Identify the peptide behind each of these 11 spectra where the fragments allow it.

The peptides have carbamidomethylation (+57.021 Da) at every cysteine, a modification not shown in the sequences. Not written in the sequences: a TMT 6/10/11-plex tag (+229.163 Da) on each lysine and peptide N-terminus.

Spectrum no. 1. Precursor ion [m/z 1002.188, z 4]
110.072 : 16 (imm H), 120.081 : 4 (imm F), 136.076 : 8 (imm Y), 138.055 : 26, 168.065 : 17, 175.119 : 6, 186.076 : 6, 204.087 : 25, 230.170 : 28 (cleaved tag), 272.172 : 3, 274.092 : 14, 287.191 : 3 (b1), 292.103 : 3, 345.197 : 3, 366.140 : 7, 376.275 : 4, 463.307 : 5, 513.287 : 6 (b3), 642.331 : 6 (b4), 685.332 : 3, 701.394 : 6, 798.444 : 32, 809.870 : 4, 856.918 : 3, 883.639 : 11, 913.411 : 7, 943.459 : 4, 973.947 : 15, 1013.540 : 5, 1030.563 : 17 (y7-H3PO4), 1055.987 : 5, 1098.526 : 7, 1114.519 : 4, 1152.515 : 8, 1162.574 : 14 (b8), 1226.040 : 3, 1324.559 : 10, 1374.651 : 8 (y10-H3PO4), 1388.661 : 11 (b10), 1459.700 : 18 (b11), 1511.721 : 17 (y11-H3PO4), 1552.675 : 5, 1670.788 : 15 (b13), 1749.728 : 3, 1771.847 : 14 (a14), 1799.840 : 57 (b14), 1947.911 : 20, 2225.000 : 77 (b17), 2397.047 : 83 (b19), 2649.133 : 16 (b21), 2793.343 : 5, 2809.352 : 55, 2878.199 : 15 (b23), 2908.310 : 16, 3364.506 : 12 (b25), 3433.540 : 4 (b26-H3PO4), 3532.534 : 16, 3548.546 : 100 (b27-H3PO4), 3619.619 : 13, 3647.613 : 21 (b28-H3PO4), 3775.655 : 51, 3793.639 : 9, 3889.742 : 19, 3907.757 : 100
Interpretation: GPEENYSRPEAPNEFYDGDHDNDKES(ph)DVEI
Confidence: 99%
Explained intensity: 51%; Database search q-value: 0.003; Stretches of unproven order: P2-E3, N5-R8, P9-E10, P12-N13, F15-D17, G18-D19, H20-D21, N22-D23, K24-E25, S26-I30

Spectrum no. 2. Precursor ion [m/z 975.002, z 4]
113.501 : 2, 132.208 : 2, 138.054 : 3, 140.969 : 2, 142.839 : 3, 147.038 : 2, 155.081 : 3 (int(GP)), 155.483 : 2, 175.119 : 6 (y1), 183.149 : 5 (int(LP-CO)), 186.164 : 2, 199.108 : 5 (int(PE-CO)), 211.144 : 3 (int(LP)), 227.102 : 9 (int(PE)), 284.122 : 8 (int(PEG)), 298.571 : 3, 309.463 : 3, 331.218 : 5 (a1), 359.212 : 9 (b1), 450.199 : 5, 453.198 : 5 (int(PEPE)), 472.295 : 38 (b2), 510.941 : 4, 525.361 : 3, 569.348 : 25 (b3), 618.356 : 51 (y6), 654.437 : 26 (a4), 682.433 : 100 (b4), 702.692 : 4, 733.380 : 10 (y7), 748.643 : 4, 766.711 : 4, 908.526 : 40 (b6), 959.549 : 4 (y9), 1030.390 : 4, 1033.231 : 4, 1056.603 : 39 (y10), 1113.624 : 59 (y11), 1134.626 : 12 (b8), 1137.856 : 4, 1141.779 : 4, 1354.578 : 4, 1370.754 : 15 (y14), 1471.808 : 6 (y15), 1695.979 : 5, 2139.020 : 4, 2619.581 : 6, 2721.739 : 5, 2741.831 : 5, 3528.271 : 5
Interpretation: ELPIPEPEGPDASSIM(ox)STESITGSLGPLLDGTATLR
Confidence: 90%
Explained intensity: 83%; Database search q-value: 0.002; Stretches of unproven order: P5-E6, P7-E8, G9-I21, G23-L25, G31-L35

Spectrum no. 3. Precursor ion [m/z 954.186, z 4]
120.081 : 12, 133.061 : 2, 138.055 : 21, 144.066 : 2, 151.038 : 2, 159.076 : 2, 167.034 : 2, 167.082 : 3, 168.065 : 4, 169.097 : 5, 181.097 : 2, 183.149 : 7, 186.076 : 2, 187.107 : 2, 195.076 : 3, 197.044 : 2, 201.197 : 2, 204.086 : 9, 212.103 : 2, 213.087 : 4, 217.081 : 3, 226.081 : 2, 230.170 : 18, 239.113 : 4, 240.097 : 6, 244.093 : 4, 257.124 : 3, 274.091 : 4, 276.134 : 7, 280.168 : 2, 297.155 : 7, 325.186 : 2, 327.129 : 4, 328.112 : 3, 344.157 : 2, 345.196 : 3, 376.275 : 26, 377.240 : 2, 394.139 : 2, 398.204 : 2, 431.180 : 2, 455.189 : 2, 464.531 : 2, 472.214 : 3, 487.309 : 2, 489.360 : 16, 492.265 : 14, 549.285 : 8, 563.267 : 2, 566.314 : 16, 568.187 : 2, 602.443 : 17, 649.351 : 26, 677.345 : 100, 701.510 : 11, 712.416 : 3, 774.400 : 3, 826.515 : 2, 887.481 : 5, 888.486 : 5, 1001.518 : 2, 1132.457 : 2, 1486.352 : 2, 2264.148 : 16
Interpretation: unidentified

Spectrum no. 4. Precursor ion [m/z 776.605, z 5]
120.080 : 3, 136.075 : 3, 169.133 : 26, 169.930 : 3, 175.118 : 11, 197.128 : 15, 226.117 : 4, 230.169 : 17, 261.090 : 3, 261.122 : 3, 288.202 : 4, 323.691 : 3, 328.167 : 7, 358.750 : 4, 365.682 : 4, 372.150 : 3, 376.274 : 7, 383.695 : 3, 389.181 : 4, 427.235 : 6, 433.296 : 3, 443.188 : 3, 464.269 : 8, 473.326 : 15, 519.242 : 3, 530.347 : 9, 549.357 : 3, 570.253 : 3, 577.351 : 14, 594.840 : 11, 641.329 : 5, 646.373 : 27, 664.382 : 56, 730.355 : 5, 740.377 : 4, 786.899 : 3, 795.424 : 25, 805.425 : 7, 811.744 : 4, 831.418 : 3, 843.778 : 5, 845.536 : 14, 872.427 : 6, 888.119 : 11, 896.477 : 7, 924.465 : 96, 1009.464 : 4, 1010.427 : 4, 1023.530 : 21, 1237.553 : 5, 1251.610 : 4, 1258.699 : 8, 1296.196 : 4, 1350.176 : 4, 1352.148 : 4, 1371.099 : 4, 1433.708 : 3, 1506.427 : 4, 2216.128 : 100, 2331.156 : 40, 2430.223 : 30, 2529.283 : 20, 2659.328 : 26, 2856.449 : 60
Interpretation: unassigned

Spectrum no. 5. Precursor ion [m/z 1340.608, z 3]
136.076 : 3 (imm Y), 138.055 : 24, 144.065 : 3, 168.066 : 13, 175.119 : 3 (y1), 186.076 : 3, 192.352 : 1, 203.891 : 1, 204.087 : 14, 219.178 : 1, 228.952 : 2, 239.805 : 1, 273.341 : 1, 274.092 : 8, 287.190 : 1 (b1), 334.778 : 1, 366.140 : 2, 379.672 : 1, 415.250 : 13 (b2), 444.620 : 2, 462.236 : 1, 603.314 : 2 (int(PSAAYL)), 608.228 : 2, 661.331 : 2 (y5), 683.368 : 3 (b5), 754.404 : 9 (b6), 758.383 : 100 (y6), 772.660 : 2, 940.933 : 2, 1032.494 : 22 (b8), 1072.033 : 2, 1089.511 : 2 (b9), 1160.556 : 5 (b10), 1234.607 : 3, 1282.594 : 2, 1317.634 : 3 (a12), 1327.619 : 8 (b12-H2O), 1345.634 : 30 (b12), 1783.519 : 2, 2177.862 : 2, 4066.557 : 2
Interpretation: GQPGNAYDGAGQPSAAYLSM(ox)SQGAVANANST(ph)PPPYER
Confidence: 35%
Other possibilities: GQPGNAYDGAGQPSAAYLSM(ox)SQGAVANANS(ph)TPPPYER, 15%; GQPGNAYDGAGQPSAAYLSM(ox)S(ph)QGAVANANSTPPPYER, 10%; GQPGNAYDGAGQPSAAYLS(ph)M(ox)SQGAVANANSTPPPYER, 10%
The site of the modification is ambiguous.

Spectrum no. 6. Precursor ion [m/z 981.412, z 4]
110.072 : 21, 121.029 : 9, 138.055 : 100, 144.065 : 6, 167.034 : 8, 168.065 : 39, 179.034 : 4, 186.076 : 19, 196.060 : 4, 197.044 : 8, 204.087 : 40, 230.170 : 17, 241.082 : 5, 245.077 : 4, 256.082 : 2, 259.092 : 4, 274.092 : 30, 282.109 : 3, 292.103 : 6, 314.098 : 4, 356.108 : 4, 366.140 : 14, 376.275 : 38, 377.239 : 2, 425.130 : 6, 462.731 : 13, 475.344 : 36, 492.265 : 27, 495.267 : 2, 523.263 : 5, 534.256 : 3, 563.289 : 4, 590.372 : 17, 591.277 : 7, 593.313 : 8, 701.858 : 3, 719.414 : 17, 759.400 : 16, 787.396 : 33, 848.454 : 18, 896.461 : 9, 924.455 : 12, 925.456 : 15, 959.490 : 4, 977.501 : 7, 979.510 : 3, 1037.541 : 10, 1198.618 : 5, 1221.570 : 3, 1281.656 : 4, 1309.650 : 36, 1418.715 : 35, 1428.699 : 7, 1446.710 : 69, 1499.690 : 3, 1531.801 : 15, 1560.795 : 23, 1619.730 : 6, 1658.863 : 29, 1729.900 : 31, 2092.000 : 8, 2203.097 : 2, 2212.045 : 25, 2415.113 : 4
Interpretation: not identified

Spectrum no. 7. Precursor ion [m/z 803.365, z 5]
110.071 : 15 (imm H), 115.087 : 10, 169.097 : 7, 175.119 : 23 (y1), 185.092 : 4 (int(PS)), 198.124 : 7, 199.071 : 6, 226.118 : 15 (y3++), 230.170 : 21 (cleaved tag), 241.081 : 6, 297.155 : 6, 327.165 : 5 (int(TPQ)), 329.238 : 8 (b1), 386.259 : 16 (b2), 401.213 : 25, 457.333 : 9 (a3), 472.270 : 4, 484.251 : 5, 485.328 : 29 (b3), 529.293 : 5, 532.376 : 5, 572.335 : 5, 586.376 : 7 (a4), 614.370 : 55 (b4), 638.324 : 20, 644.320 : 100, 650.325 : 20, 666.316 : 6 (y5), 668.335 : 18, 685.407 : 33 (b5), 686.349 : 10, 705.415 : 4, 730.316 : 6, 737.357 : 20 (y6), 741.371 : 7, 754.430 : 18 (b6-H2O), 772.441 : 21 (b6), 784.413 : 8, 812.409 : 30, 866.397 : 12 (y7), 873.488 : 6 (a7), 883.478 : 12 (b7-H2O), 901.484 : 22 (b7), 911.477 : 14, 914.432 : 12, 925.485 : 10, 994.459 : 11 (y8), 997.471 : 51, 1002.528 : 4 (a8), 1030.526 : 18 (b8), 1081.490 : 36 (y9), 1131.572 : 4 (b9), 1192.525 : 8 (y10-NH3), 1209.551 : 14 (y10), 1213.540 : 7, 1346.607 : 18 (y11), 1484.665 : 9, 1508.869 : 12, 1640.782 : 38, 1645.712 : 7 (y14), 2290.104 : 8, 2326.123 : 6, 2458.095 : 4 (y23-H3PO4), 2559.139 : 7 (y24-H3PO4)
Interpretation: VGVEASEETPQTSSSSARPGT(ph)PSDHQSQEASQFER
Confidence: 30%
Other possibilities: VGVEASEETPQTS(ph)SSSARPGTPSDHQSQEASQFER, 15%; VGVEASEETPQTSS(ph)SSARPGTPSDHQSQEASQFER, 15%; VGVEASEETPQTSSSS(ph)ARPGTPSDHQSQEASQFER, 15%
The site of the modification is ambiguous.

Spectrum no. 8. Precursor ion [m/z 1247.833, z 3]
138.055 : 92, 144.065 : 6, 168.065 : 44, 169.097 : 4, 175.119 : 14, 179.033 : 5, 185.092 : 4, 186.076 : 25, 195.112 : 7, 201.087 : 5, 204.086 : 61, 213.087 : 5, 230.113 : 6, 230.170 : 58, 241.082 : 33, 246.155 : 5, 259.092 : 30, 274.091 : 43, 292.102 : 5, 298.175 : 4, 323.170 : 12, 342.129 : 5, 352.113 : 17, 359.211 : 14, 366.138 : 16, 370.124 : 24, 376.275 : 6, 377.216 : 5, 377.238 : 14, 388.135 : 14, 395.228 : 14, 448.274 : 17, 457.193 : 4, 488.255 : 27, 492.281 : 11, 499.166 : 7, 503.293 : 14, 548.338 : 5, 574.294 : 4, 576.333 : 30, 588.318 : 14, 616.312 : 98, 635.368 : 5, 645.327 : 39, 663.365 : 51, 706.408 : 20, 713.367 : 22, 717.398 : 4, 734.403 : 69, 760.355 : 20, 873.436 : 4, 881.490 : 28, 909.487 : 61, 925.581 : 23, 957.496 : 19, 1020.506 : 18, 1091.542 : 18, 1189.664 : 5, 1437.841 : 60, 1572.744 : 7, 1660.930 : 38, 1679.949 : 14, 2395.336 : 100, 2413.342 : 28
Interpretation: no reliable match

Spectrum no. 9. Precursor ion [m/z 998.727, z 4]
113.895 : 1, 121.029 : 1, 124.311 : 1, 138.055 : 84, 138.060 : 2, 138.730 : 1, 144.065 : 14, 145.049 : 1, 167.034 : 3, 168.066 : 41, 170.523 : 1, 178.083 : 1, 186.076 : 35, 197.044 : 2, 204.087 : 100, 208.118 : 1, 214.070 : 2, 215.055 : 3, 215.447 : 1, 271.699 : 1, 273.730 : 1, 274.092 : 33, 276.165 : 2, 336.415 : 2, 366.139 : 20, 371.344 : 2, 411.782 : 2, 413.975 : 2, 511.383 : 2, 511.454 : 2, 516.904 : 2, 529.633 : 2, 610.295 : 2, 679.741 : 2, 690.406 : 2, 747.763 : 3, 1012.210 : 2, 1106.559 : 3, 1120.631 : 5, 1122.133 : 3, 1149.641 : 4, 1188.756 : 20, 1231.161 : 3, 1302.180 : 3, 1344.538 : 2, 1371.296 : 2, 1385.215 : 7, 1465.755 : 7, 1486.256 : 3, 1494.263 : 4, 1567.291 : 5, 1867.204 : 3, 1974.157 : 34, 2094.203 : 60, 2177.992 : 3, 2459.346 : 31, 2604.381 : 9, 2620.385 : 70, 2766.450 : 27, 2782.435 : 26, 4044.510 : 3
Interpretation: unassigned

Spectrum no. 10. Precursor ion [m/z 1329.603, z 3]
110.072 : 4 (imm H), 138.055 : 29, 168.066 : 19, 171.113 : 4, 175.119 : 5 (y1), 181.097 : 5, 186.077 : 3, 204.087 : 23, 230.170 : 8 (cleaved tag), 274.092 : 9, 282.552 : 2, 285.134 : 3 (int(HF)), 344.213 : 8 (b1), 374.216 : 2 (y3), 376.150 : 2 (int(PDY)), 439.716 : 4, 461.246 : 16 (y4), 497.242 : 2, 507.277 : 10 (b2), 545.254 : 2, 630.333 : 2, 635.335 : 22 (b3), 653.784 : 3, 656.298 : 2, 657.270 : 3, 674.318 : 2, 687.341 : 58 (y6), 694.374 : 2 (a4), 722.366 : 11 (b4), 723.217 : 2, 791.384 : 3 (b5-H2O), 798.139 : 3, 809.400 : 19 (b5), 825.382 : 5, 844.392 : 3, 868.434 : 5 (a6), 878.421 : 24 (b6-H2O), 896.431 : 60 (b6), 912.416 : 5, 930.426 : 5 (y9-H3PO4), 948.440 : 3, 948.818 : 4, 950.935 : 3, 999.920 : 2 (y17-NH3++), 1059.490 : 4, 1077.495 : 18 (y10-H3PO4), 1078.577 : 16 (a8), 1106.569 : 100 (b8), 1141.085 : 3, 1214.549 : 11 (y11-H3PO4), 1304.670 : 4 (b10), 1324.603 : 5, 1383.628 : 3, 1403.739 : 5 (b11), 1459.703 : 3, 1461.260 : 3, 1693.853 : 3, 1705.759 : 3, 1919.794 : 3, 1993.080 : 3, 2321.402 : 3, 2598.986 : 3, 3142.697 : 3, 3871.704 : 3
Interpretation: NYQSSSPLPTVGSSYSSPDYSLQHFSSS(ph)PESQAR
Confidence: 75%
Other possibilities: NYQSSSPLPTVGSSYSSPDYSLQHFS(ph)SSPESQAR, 10%; NYQSSSPLPTVGSSYSSPDYSLQHFSS(ph)SPESQAR, 10%
The site of the modification is ambiguous.

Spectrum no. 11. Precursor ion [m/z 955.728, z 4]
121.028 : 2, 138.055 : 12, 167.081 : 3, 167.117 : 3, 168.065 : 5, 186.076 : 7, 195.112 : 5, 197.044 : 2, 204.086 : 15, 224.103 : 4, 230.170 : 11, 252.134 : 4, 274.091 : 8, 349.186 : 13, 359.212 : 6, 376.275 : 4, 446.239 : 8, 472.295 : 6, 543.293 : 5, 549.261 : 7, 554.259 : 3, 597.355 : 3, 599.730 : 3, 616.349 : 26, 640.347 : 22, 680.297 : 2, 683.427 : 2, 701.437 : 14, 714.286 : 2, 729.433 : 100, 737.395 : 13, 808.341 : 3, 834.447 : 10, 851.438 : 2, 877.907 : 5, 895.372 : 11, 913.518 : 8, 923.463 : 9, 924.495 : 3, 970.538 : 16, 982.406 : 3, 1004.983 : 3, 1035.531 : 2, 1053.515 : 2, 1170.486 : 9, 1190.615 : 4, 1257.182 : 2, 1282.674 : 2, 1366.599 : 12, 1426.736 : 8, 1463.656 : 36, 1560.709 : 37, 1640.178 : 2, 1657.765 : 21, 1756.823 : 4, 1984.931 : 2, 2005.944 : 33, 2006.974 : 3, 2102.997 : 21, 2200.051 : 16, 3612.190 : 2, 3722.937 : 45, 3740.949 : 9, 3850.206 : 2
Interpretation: no peptide assigned

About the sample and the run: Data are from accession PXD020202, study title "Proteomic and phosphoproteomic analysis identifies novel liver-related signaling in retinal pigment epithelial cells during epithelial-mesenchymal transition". Organism: Homo sapiens. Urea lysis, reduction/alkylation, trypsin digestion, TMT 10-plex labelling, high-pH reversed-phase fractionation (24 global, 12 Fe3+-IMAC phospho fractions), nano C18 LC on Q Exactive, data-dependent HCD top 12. enzyme=trypsin. Spectra were acquired on Q Exactive. Fragment peaks have been charge-reduced to 1+ wherever their charge could be determined.